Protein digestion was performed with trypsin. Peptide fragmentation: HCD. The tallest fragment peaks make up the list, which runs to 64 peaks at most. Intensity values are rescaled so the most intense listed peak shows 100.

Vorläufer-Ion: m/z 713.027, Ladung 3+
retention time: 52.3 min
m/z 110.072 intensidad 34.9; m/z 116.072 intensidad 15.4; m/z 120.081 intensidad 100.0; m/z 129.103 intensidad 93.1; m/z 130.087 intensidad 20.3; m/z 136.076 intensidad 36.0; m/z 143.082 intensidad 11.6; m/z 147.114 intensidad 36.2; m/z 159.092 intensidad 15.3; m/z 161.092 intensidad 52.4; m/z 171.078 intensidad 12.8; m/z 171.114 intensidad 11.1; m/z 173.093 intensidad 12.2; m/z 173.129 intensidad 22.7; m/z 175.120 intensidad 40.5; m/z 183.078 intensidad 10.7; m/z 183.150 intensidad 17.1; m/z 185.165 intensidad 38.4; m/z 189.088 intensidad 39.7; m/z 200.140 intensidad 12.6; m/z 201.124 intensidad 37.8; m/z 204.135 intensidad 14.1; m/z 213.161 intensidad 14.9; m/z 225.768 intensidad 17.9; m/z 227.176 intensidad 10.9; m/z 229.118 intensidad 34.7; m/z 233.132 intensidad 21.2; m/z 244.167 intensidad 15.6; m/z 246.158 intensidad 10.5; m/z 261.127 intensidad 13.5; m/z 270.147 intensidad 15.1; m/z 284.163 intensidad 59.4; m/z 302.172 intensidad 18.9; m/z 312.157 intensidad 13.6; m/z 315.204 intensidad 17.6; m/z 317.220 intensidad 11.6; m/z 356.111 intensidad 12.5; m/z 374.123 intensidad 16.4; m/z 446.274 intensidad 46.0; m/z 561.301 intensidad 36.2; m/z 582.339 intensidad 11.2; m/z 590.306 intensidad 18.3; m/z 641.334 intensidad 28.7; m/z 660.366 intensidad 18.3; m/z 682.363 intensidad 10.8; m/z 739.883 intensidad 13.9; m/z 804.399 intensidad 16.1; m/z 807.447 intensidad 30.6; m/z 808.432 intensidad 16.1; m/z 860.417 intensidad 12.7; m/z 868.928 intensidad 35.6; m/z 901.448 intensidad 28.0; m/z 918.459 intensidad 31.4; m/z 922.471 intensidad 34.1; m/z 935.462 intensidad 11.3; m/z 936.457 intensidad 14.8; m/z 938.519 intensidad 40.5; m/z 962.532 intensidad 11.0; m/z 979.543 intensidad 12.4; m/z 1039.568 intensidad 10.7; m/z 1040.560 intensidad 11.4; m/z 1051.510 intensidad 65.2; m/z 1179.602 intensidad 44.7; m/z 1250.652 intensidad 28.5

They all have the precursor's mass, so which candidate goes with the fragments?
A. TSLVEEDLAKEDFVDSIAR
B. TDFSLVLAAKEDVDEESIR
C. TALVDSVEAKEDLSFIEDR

A, TSLVEEDLAKEDFVDSIAR. b and y ions that find a matching peak: 18 for A, 1 for B and 2 for C.

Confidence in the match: firm
Fragment matches:
imm F: 120.08
a2: 161.09
b2-18: 171.08
internal SL-28: 173.13
y1: 175.12
internal LV-28: 185.17
b2: 189.09
internal AK: 200.14
internal SL: 201.12
internal LV: 213.16
internal VE: 229.12
y2: 246.16
b3-18: 284.16
b3: 302.17
internal EED-18: 356.11
internal EED: 374.12
y4: 446.27
y5: 561.30
y10(2+): 590.31
y6: 660.37
y12(2+): 682.36
y13(2+): 739.88
y14(2+): 804.40
y7: 807.45
y15-17(2+): 860.42
y15(2+): 868.93
y16(2+): 918.46
y8: 922.47
y9: 1051.51
y10: 1179.60
y11: 1250.65